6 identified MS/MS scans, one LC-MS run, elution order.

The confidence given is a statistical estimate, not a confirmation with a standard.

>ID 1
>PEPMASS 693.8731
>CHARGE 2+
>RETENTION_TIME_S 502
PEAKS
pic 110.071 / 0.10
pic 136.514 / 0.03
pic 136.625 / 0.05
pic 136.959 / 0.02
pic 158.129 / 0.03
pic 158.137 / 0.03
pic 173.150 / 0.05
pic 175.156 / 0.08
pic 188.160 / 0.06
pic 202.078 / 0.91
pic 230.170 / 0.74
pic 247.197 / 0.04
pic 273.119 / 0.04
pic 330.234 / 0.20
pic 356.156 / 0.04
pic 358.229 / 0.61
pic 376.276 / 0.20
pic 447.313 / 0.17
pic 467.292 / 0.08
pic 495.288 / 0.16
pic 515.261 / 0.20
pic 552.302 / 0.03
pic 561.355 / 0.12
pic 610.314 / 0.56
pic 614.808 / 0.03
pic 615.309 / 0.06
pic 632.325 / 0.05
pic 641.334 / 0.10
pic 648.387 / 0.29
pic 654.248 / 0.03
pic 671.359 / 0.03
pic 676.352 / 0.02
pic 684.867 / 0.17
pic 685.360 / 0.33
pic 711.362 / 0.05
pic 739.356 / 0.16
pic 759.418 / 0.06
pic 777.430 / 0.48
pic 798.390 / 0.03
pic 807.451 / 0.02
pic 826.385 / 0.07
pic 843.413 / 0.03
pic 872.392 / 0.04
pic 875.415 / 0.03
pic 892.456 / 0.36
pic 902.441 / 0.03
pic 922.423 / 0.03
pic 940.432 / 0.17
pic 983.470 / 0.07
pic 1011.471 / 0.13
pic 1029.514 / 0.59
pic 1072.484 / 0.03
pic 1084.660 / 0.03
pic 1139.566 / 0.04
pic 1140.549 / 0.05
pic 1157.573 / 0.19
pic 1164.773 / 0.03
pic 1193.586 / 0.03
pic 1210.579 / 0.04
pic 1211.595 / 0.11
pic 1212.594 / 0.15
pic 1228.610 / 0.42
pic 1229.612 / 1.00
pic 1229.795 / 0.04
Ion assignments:
- intact tag, 230.170
- b(1), 358.229
- y(7), 1029.514
- b(3), 610.314
- y(5), 777.430
- y(6), 892.456
- prec-NH3^2+, 685.360
- y(4), 648.387
- y(7)^2+, 515.261
- y(1), 376.276
- a(1), 330.234
- b(6), 940.432
- prec-H2O^2+, 684.867
- y(2), 447.313
- b(4), 739.356
- b(2), 495.288
- b(7), 1011.471
- y(3), 561.355
- H immonium, 110.071
- a(2), 467.292
- b(5), 826.385
- a(7), 983.470
- y(5)-H2O, 759.418
- a(4), 711.362
- internal-SNA, 273.119
- b(6)-H2O, 922.423
- a(5), 798.390
Peptide: [TMT6plex]-QHDESNAK[TMT6plex] (0.99)
Cleavages seen: 7 of 7
Protein match: 3'-5' exonuclease (EU348_13665, A0A411DP75)

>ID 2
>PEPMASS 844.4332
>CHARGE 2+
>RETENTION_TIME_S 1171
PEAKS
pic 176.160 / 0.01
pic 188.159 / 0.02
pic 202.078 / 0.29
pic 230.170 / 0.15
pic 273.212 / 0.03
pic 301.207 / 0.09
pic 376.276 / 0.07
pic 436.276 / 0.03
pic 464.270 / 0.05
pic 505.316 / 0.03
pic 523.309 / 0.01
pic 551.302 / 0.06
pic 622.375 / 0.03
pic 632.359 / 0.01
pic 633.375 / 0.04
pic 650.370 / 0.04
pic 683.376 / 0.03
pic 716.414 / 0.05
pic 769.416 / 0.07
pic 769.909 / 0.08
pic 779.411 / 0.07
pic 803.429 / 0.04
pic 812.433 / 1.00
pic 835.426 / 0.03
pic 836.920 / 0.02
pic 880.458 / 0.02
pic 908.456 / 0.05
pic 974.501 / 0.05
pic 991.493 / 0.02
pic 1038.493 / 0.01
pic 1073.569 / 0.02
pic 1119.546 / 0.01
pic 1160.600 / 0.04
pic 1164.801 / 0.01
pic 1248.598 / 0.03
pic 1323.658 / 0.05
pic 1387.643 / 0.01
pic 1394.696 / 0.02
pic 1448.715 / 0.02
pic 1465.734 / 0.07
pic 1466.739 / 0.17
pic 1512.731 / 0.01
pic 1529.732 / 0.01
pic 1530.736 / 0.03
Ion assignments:
- prec-CH4SO^2+, 812.433
- intact tag, 230.170
- b(1), 301.207
- y(1), 376.276
- b(5), 779.411
- b(3), 551.302
- b(2), 464.270
- y(6)-CH4SO, 974.501
- b(6), 908.456
- y(9)-CH4SO, 1323.658
- y(4)-CH4SO, 716.414
- y(8)-CH4SO, 1160.600
- y(3), 633.375
- b(4), 650.370
- prec-H2O^2+, 835.426
- a(1), 273.212
- b(9)-CH4SO, 1248.598
- y(2), 505.316
- a(4), 622.375
- a(2), 436.276
- y(7)-CH4SO, 1073.569
- a(6), 880.458
- b(7)-CH4SO, 991.493
- y(7)-H2O, 1119.546
- a(3), 523.309
- b(4)-H2O, 632.359
- y(6), 1038.493
Peptide: [TMT6plex]-AYSVEEM[Oxidation]QEK[TMT6plex] (0.99)
Cleavages seen: 9 of 9
Protein match: Uncharacterized protein (EU348_16240, A0A411DQI2)

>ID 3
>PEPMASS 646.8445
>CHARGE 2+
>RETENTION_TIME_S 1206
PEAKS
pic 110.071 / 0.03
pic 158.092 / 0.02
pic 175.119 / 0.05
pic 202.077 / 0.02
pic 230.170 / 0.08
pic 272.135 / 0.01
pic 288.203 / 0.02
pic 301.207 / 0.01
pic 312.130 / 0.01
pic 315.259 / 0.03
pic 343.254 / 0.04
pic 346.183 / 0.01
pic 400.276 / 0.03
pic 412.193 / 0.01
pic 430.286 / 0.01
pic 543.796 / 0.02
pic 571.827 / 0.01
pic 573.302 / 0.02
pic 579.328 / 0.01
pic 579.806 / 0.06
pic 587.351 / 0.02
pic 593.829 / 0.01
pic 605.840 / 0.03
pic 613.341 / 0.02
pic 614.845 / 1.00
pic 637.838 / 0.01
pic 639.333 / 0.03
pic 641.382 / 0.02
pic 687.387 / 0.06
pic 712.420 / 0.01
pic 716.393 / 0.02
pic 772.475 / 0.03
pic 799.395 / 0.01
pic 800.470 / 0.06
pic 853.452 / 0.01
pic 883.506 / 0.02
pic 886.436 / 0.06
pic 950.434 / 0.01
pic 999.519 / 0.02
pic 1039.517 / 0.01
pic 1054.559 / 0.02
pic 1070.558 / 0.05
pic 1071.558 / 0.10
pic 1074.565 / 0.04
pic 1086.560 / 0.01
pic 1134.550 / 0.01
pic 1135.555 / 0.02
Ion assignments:
- prec-CH4SO^2+, 614.845
- intact tag, 230.170
- y(9)-CH4SO, 886.436
- b(5), 687.387
- b(6), 800.470
- y(1), 175.119
- b(1), 343.254
- a(1), 315.259
- a(6), 772.475
- y(6)-CH4SO, 613.341
- b(7)-CH4SO, 883.506
- y(1)-NH3, 158.092
- prec-H2O^2+, 637.838
- y(9), 950.434
- y(2)-NH3, 272.135
- y(3), 346.183
- b(2), 430.286
Peptide: [TMT6plex]-LSGEALM[Oxidation]GNR (0.90)
Cleavages seen: 6 of 9

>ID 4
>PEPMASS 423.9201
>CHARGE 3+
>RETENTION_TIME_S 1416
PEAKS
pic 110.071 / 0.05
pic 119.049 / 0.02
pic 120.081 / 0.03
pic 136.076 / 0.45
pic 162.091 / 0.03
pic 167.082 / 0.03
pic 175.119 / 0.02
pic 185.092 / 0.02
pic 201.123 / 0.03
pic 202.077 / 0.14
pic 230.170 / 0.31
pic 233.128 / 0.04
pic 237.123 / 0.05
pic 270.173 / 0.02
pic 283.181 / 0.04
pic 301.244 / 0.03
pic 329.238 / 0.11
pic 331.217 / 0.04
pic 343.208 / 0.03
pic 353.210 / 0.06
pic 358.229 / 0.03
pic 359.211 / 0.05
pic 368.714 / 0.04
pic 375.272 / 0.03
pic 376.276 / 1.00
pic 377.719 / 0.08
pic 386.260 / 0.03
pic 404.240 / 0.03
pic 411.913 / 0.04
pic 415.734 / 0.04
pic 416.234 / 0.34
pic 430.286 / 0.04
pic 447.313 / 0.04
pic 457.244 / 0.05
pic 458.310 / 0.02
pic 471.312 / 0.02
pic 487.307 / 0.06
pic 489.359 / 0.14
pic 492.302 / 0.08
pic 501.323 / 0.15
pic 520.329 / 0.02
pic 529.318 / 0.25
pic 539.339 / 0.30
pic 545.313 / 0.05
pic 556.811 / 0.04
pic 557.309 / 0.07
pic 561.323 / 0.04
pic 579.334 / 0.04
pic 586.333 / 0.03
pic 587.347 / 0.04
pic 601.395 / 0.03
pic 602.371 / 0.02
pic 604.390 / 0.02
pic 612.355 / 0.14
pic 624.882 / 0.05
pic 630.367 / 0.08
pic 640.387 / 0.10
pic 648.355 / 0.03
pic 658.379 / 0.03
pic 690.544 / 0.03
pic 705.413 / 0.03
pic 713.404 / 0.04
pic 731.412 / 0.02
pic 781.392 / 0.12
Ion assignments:
- y(1), 376.276
- Y immonium, 136.076
- b(2), 416.234
- intact tag, 230.170
- y(2), 539.339
- b(3), 529.318
- a(3), 501.323
- b(4)-H2O, 612.355
- y(3), 640.387
- b(4), 630.367
- b(1), 359.211
- b(5)-H2O, 713.404
- a(1), 331.217
- b(5), 731.412
- y(2)^2+, 270.173
- a(4), 602.371
Peptide: [TMT6plex]-EGLTTYK[TMT6plex] (0.95)
Cleavages seen: 6 of 6

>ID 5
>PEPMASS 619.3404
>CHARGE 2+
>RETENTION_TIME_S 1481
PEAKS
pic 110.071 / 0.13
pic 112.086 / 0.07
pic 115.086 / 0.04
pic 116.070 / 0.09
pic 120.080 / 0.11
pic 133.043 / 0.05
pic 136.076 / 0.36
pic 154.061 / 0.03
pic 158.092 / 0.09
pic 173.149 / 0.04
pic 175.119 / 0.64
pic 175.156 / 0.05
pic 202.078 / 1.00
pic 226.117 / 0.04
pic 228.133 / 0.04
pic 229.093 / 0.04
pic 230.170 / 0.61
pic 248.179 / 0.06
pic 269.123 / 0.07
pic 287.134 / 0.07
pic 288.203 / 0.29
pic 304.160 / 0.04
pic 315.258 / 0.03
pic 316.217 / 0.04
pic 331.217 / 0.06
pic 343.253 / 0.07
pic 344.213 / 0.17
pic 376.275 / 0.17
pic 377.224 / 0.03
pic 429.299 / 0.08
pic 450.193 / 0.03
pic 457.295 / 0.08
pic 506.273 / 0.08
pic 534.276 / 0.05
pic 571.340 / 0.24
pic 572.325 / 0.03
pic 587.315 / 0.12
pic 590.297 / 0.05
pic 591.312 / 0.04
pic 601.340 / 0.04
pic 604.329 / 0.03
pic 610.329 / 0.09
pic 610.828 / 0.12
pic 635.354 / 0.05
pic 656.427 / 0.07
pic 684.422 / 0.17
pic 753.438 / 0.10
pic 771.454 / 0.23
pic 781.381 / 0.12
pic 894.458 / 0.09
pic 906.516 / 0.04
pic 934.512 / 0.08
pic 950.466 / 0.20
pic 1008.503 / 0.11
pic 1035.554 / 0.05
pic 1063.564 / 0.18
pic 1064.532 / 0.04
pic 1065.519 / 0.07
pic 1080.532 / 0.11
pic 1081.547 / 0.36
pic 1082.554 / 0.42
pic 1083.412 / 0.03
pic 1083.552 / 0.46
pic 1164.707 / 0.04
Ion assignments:
- y(1), 175.119
- intact tag, 230.170
- Y immonium, 136.076
- b(3), 571.340
- b(5), 771.454
- b(7), 1063.564
- b(4), 684.422
- b(1), 344.213
- y(6), 781.381
- prec-NH3^2+, 610.828
- b(5)-H2O, 753.438
- y(1)-NH3, 158.092
- y(7), 894.458
- prec-H2O^2+, 610.329
- a(2), 429.299
- b(2), 457.295
- b(6), 934.512
- y(2)-NH3, 287.134
- y(4)-NH3^2+, 269.123
- R-NH3 immonium, 112.086
- a(4), 656.427
- a(1), 316.217
- y(2), 304.160
- a(6), 906.516
- y(3)-NH3, 450.193
Peptide: [TMT6plex]-NINLSYER (0.99)
Cleavages seen: 7 of 7

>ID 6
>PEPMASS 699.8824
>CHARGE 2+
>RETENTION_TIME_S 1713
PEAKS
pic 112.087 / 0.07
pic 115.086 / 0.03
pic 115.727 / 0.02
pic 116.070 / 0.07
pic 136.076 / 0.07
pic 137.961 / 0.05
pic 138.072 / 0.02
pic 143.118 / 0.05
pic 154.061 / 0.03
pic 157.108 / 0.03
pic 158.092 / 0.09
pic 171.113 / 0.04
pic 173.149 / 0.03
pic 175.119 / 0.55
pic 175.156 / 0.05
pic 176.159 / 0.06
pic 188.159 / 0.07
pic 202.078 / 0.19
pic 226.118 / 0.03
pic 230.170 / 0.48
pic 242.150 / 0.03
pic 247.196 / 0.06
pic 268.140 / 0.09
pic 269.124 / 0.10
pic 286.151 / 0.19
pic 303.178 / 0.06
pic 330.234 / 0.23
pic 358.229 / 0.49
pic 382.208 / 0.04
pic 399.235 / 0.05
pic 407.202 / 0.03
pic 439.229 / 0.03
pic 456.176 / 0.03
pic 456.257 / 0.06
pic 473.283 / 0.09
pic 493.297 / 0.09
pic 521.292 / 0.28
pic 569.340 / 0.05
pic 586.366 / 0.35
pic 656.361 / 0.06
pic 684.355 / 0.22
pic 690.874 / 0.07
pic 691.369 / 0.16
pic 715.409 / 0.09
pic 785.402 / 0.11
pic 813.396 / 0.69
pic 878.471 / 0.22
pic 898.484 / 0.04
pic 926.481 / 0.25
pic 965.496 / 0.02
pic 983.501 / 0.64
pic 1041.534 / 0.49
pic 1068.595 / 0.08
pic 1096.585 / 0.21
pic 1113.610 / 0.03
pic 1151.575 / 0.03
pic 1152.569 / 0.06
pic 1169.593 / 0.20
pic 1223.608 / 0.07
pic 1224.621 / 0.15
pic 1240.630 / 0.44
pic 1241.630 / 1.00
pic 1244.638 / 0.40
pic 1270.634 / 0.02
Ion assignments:
- b(4), 813.396
- b(6), 983.501
- y(1), 175.119
- y(8), 1041.534
- b(1), 358.229
- intact tag, 230.170
- y(5), 586.366
- b(2), 521.292
- b(5), 926.481
- a(1), 330.234
- b(3), 684.355
- y(7), 878.471
- b(7), 1096.585
- y(2)-NH3, 286.151
- prec-NH3^2+, 691.369
- a(4), 785.402
- y(4), 473.283
- y(6), 715.409
- y(1)-NH3, 158.092
- a(2), 493.297
- a(7), 1068.595
- prec-H2O^2+, 690.874
- R-NH3 immonium, 112.087
- Y immonium, 136.076
- a(3), 656.361
- y(4)-NH3, 456.257
- y(2), 303.178
- y(3)-NH3, 399.235
- y(5)-NH3, 569.340
- internal-LG-CO, 143.118
- a(5), 898.484
- internal-LG, 171.113
- internal-LQ, 242.150
- internal-YYE, 456.176
- y(1)-H2O, 157.108
- b(6)-H2O, 965.496
Peptide: [TMT6plex]-QYYELGLQR (0.99)
Cleavages seen: 8 of 8

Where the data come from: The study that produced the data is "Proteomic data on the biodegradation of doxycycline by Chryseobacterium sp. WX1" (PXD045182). The sample is from Chryseobacterium sp. P567. Sample details: strain: WX1; material: cells; time: 24 h; medium: doxycycline degradation medium. Proteins were cut into peptides with trypsin. MS2 spectra: HCD, acquired on Orbitrap Exploris 480.